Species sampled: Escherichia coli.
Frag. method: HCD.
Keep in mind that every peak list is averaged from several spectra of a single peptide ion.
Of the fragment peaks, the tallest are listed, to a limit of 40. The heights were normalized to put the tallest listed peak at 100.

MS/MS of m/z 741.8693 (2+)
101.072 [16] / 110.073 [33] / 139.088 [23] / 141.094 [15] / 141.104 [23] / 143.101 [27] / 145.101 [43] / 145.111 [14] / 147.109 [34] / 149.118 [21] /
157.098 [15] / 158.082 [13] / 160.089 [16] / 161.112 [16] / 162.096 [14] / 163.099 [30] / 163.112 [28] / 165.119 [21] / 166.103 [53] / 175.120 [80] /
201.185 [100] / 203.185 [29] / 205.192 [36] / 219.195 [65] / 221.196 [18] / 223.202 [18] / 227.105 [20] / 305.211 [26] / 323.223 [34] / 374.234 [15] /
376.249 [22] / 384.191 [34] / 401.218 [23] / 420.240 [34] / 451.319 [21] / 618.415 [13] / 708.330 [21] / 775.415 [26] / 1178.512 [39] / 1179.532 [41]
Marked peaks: Q immonium at 101.072; y1 at 175.120; whole tag at 305.211; y3-NH3 at 384.191; y3 at 401.218; b3 at 708.330; y6 at 775.415
Proposed sequence: [+304.2054]-C[+57.0215]QDINFPER
Est. probability: 0.99
Modified residues: an iTRAQ 8-plex tag on the N-terminus and carbamidomethylation on C1
Molecular formula: C56[13C]7H99N18[15N]O20S
Calculated mass: 1481.7240 Da
Matched intensity: 19%
Taxon: Escherichia coli